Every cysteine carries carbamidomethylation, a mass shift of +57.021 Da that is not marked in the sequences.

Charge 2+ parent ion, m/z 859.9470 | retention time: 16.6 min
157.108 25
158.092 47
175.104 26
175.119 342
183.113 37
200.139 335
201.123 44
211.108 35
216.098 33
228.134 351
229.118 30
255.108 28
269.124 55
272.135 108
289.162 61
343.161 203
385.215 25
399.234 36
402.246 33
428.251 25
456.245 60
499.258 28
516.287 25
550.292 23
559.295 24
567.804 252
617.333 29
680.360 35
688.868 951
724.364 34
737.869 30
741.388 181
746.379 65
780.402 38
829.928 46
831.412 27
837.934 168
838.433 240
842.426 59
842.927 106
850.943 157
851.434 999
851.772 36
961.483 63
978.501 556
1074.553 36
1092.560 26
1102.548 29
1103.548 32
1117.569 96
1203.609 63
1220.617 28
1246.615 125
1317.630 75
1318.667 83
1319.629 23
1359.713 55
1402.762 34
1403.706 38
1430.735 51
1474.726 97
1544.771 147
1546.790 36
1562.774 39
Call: NLDIERPTYTNLNR (0.99)
Calculated mass: 1717.8747 Da
Error: +2.7 ppm
Matched intensity: 87%
Backbone bonds with an ion: 12 of 13
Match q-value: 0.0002
Observed mass: 1717.879 Da
Order taken from the database: N1-L2
Ion assignments:
157.108 25 y1-H2O
158.092 47 y1-NH3
175.104 26 n/a
175.119 342 y1
183.113 37 n/a
200.139 335 a2
201.123 44 internal-LD-CO
211.108 35 b2-NH3
216.098 33 internal-TN
228.134 351 b2
229.118 30 internal-LD
255.108 28 n/a
269.124 55 n/a
272.135 108 y2-NH3
289.162 61 y2
343.161 203 b3
385.215 25 y3-NH3
399.234 36 internal-IER
402.246 33 y3
428.251 25 a4
456.245 60 b4
499.258 28 y4-NH3
516.287 25 y4
550.292 23 n/a
559.295 24 y9-NH3²⁺
567.804 252 y9²⁺
617.333 29 y5
680.360 35 y11-NH3²⁺
688.868 951 y11²⁺
724.364 34 b6-NH3
737.869 30 y12-NH3²⁺
741.388 181 b6
746.379 65 y12²⁺
780.402 38 y6
829.928 46 n/a
831.412 27 n/a
837.934 168 n/a
838.433 240 b7
842.426 59 n/a
842.927 106 n/a
850.943 157 precursor-H2O²⁺
851.434 999 precursor-NH3²⁺
851.772 36 n/a
961.483 63 y8-NH3
978.501 556 y8
1074.553 36 a9
1092.560 26 n/a
1102.548 29 b9
1103.548 32 b9 M+1
1117.569 96 y9-NH3
1203.609 63 b10
1220.617 28 n/a
1246.615 125 y10-NH3
1317.630 75 b11
1318.667 83 n/a
1319.629 23 n/a
1359.713 55 y11-NH3
1402.762 34 n/a
1403.706 38 n/a
1430.735 51 b12
1474.726 97 y12-NH3
1544.771 147 b13
1546.790 36 n/a
1562.774 39 n/a

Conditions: The sample was prepared from Mus musculus. Experimental condition: material: brain tryptic digest; dose: 500 ng peptide injected. Protein cleavage by trypsin. The measurements used Q Exactive as the mass spectrometer and HCD for fragmentation.